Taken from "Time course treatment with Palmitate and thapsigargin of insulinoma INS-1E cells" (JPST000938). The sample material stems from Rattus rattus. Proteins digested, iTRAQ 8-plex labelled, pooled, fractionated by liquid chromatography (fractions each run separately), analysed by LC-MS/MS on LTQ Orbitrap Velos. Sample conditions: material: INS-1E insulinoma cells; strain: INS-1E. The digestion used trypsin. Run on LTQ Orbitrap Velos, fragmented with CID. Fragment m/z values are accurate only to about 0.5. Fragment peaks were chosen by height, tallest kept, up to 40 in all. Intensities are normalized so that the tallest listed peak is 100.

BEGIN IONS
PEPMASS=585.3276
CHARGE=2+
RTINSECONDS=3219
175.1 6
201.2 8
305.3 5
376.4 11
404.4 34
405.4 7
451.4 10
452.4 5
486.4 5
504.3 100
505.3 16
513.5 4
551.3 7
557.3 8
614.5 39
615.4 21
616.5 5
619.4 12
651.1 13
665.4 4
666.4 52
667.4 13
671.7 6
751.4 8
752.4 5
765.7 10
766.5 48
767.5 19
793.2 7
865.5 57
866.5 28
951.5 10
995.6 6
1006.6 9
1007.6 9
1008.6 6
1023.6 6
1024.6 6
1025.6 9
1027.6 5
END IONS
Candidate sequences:
1. [+304.2054]-VFDVTER	99%
Mods: an iTRAQ 8-plex tag on the N-terminus
Molecular formula: C45[13C]7H84N13[15N]O16
Theoretical neutral mass: 1168.6395 Da
Bonds covered: 5 of 6
Neutral mass: 1168.641 Da
Identified fragments: 504.3 [y4], 666.4 [b3], 766.5 [y6], 404.4 [b1], 767.5 [y6 iso1], 505.3 [y4 iso1], 667.4 [b3 iso1], 619.4 [y5], 376.4 [a1], 765.7 [b4], 551.3 [b2], 995.6 [b6], 175.1 [y1], 486.4 [y4-18]